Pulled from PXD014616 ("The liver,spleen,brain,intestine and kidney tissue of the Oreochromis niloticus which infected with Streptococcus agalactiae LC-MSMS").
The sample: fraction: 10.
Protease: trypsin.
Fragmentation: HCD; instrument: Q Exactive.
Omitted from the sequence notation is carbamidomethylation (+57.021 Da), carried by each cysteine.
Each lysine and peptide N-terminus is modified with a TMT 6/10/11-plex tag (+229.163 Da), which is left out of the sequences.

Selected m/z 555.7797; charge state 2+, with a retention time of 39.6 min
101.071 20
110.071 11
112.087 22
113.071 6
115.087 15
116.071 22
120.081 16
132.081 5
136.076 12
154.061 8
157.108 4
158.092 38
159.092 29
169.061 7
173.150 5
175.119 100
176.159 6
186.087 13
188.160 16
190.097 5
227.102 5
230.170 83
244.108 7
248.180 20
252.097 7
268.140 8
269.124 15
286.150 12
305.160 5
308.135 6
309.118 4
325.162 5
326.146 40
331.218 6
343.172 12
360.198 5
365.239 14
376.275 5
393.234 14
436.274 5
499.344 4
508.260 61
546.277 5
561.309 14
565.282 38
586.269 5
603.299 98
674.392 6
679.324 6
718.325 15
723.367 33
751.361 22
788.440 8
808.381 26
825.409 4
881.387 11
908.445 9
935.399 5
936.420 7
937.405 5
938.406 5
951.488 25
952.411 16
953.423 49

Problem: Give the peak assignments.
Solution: 175.119 -> y1; 360.198 -> y3; 546.277 -> y4; 603.299 -> y5; 718.325 -> y6; 393.234 -> b1; 508.260 -> b2; 565.282 -> b3; 751.361 -> b4; 808.381 -> b5; 157.108 -> y1-H2O; 158.092 -> y1-NH3; 286.150 -> y2-NH3; 343.172 -> y3-NH3; 586.269 -> y5-NH3; 365.239 -> a1; 723.367 -> a4; 186.087 -> int. GQ; 244.108 -> int. GW; 101.071 -> imm Q; 112.087 -> imm R-NH3; 136.076 -> imm Y; 159.092 -> imm W; 230.170 -> tag ion

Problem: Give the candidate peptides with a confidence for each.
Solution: YDGWGQR
Probability: 0.99

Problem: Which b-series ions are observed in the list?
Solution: b1, b2, b3, b4 and b5.